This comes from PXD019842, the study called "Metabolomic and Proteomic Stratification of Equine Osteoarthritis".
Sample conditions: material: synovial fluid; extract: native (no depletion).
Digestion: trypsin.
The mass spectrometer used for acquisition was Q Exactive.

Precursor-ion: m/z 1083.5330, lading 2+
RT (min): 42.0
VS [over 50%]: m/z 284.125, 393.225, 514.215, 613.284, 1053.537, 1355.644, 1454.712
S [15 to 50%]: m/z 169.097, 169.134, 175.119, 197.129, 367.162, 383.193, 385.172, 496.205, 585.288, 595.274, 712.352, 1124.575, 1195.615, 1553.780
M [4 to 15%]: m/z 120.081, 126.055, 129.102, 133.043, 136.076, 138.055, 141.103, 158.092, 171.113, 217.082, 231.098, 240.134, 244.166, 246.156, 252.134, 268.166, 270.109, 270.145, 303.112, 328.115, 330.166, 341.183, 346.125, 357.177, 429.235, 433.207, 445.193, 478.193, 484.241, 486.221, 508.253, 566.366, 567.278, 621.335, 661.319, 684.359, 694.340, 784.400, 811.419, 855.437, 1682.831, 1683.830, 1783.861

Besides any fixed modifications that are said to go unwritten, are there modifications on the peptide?
Yes. Modification(s): carbamidomethylation on C9.

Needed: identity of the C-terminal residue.
R, arginine.

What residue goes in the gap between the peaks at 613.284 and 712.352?
Peak-to-peak difference 99.068; matches valine (V), residue mass 99.068.

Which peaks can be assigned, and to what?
{"internal PAD": 284.125, "y12": 1355.644, "y3": 393.225, "y9": 1053.537, "b6": 613.284, "y13": 1454.712, "internal PADTE": 514.215, "y10": 1124.575, "y11": 1195.615, "y1": 175.119, "b7": 712.352, "b2": 197.129, "b6-H2O": 595.274, "y14": 1553.780, "a2": 169.134, "internal PA": 169.097, "internal PADT": 385.172, "a6": 585.288, "b4": 383.193, "a7": 684.359, "y4": 508.253, "immonium Y": 136.076, "internal PA-CO": 141.103, "internal TEV": 330.166, "internal DTEV": 445.193, "b5": 484.241, "internal TE": 231.098, "b3": 268.166, "y6": 784.400, "y15+i": 1683.830, "b7-H2O": 694.340, "y15": 1682.831, "immonium F": 120.081, "internal DTE-H2O": 328.115, "internal APT": 270.145, "y2": 246.156, "internal DTE": 346.125, "immonium C(cam)": 133.043, "internal TEVV": 429.235, "y16": 1783.861, "y5": 621.335, "internal PTAYID": 661.319, "internal APT-H2O": 252.134, "internal AAPT": 341.183, "y7": 855.437, "internal AAP": 240.134, "b8": 811.419, "internal DT": 217.082, "internal PTAY": 433.207, "y1-NH3": 158.092, "internal C(+57.02)AA": 303.112}

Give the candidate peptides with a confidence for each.
VPADTEVVC(+57.02)AAPTAYIDFAR 0.99